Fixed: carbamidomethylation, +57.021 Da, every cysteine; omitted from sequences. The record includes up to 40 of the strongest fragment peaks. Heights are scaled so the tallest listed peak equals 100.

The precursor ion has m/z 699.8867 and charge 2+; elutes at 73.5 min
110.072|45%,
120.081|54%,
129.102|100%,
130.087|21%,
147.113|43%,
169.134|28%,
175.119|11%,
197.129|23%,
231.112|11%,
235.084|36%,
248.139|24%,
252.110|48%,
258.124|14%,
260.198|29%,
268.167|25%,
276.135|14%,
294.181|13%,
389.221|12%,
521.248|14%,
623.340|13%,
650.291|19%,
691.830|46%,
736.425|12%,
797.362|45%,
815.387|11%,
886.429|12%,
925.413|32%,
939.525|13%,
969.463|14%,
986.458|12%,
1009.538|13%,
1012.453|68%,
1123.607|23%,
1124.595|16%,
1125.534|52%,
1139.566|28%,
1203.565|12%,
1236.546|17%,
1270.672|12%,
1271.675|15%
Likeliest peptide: KFNSSVLSFEIK
Probability correct: 99%
Mods: none; Formula: C65H103N15O19; Calculated monoisotopic mass: 1397.7555 Da; Error: +2.4 ppm; Bond coverage: 6 of 11; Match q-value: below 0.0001; From protein: TRAF-interacting protein with FHA domain-containing protein A (TIFA, Q96CG3); Protein's organism: Homo sapiens; Precursor neutral mass: 1397.759 Da; Residues the ladder does not order: N3-V6, S8-E10
Annotation: imm. F (120.08) | y1-H2O (129.10) | y1-NH3 (130.09) | y1 (147.11) | y2 (260.20) | y5 (623.34) | y6 (736.43) | y10 (1123.61) | b10 (1139.57) | y11 (1270.67) | y11 isotope (1271.68)

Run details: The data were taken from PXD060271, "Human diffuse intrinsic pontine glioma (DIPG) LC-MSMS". Species sampled: Homo sapiens. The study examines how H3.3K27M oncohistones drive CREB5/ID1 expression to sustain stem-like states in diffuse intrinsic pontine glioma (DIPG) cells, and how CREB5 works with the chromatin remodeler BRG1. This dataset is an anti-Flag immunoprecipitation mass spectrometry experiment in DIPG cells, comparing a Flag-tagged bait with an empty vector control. Experimental condition: material: cells; extract: anti-Flag immunoprecipitation. Proteolytic enzyme: trypsin. Fragmentation: HCD; instrument: Q Exactive HF.